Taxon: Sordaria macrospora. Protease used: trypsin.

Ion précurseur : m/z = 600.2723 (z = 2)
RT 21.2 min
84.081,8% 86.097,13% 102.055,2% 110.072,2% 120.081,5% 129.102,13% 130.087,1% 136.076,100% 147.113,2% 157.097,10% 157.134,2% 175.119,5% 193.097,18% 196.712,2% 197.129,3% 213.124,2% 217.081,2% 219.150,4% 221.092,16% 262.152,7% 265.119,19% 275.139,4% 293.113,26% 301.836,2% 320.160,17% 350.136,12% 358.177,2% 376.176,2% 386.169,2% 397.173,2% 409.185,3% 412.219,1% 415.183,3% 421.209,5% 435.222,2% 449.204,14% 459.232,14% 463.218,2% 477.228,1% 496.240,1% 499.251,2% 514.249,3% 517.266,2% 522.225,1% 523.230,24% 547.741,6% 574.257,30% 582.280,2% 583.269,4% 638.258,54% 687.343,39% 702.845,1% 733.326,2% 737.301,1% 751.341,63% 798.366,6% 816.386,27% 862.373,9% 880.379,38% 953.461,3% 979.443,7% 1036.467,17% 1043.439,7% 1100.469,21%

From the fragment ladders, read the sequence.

Given a precursor m/z of 600.2723 and a charge of 2+, the neutral mass equals 1198.530 Da.

y ladder as read from the C-terminus, with water plus a proton (19.018) as the base:
y1 175.119: +156.101 = R
y2 262.152: +87.033 = S
y3 409.185: +147.033 = M(+15.99)
y4 523.230: +114.045 = N
y5 638.258: +115.028 = D
y6 751.341: +113.083 = L/I
y7 880.379: +129.038 = E
y8 1043.439: +163.060 = Y
y9 1100.469: +57.030 = G
Delta mass, final y ion to intact peptide (MH+): 99.07 = V

Reading the b ions from the N-terminus, with a proton (1.007) as the start:
b? 157.097: +156.090 = a gap that fits R, or G + V (order open)
b? 320.160: +163.063 = Y
b? 449.204: +129.044 = E

Sequence matched: VGYEIDNM[Oxidation]SR (theoretical mass 1198.529 Da). Caveat: nothing in these steps tells L from I.

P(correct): 0.99
Fragment ions:
imm. L/I: 86.097
imm. E: 102.055
a2: 129.102
imm. Y: 136.076
b2: 157.097
y1: 175.119
int. GY-CO: 193.097
int. GY: 221.092
y2: 262.152
int. YE-CO: 265.119
int. YE: 293.113
b3: 320.160
int. GYE: 350.136
y6++: 376.176
y3: 409.185
a4: 421.209
b4: 449.204
y4-CH4SO: 459.232
int. GYEI: 463.218
y8++: 522.225
y4: 523.230
y5-CH4SO: 574.257
y5: 638.258
y6-CH4SO: 687.343
y6-H2O: 733.326
y6: 751.341
y7-CH4SO: 816.386
y7-H2O: 862.373
y7: 880.379
y8-CH4SO: 979.443
y9-CH4SO: 1036.467
y8: 1043.439
y9: 1100.469